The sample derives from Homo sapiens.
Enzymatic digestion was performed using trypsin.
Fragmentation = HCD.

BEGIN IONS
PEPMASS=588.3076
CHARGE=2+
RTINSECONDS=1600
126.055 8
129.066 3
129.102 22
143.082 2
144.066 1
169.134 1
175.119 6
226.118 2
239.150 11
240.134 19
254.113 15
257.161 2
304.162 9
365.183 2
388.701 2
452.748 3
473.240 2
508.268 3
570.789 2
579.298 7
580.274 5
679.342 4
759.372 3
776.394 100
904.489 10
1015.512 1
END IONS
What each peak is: 175.119 is y1+ +R, 304.162 is y2+ +E, 580.274 is y4+ +FE, 679.342 is y5+ +V, 776.394 is y6+ +P, 388.701 is y6++, 904.489 is y7+ +K, 452.748 is y7++, 144.066 is b1+ +[Acetyl]-T, 759.372 is y6-NH3+, 1015.512 is y8-NH3+, 508.268 is y8-NH3++, 254.113 is b2-H2O+, 240.134 is b4-H2O++, 579.298 is precursor-H2O++, 257.161 is internal QK, 473.240 is internal PVFE
Assignment: [Acetyl]-TQKPVFEER
Confidence: 99%
Not ruled out: none
Modifications: acetylation on the N-terminus
Calculated monoisotopic mass: 1174.5982 Da
Error: +2.0 ppm
Matched intensity: 79%
Cleavages seen: 7 of 8
Protein: Synaptotagmin-17 (SYT17, Q9BSW7)
Residues: 251-259
Organism: Homo sapiens